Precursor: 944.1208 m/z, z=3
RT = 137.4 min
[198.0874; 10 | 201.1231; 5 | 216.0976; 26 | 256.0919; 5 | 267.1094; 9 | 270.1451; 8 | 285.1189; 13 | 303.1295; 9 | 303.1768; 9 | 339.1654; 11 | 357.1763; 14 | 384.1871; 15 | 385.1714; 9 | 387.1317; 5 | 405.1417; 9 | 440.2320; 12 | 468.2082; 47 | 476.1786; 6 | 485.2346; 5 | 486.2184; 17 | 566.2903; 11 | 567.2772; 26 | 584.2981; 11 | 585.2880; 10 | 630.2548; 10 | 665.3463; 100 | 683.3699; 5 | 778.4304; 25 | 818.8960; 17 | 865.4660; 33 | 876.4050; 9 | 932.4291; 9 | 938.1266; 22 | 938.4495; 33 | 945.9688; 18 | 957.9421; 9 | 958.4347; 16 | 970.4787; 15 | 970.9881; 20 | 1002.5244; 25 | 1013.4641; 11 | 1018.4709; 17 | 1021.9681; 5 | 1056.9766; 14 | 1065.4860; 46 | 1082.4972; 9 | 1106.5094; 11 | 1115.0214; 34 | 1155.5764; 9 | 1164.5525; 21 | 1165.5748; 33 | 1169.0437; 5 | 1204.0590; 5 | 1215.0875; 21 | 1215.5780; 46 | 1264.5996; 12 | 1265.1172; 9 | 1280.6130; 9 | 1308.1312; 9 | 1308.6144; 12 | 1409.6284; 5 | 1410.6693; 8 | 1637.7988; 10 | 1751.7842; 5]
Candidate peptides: {"QSSVTVVSQYDNLEDYHSLPQHQR": "almost certain, 99%"}
Modified residues: none; Elemental formula: C121H184N36O43; Monoisotopic mass: 2829.3318 Da; Mass error: +3.1 ppm; Matched intensity: 67%; Cleavages seen: 19 of 23; Protein's organism: Homo sapiens; Residues the ladder does not order: Q1-S2, L13-E14, P20-Q21, Q23-R24
Annotation:
[198.0874; 10 b(2)-H2O | 201.1231; 5 int(VT) | 216.0976; 26 b(2) | 256.0919; 5 none | 267.1094; 9 none | 270.1451; 8 none | 285.1189; 13 b(3)-H2O | 303.1295; 9 b(3) | 303.1768; 9 y(2) | 339.1654; 11 int(NLE-H2O) | 357.1763; 14 int(NLE) | 384.1871; 15 b(4)-H2O | 385.1714; 9 b(4)-NH3 | 387.1317; 5 none | 405.1417; 9 none | 440.2320; 12 y(3) | 468.2082; 47 none | 476.1786; 6 none | 485.2346; 5 b(5)-H2O | 486.2184; 17 b(5)-NH3 | 566.2903; 11 none | 567.2772; 26 none | 584.2981; 11 b(6)-H2O | 585.2880; 10 b(6)-NH3 | 630.2548; 10 none | 665.3463; 100 y(5) | 683.3699; 5 b(7)-H2O | 778.4304; 25 y(6) | 818.8960; 17 y(13)²⁺ | 865.4660; 33 y(7) | 876.4050; 9 y(14)²⁺ | 932.4291; 9 none | 938.1266; 22 precursor-H2O³⁺ | 938.4495; 33 precursor-NH3³⁺ | 945.9688; 18 none | 957.9421; 9 y(15)²⁺ | 958.4347; 16 none | 970.4787; 15 none | 970.9881; 20 none | 1002.5244; 25 y(8) | 1013.4641; 11 y(16)-NH3²⁺ | 1018.4709; 17 none | 1021.9681; 5 y(16)²⁺ | 1056.9766; 14 y(17)-NH3²⁺ | 1065.4860; 46 y(17)²⁺ | 1082.4972; 9 none | 1106.5094; 11 y(18)-NH3²⁺ | 1115.0214; 34 y(18)²⁺ | 1155.5764; 9 none | 1164.5525; 21 y(19)²⁺ | 1165.5748; 33 y(9) | 1169.0437; 5 none | 1204.0590; 5 none | 1215.0875; 21 y(20)²⁺ | 1215.5780; 46 none | 1264.5996; 12 b(22)²⁺ | 1265.1172; 9 none | 1280.6130; 9 y(10) | 1308.1312; 9 y(22)²⁺ | 1308.6144; 12 b(12) | 1409.6284; 5 none | 1410.6693; 8 none | 1637.7988; 10 none | 1751.7842; 5 y(14)]

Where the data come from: Biological source: Homo sapiens. Sample conditions: strain: LoVo. The peptides come from proteins digested with trypsin. The peptide ions were fragmented by HCD.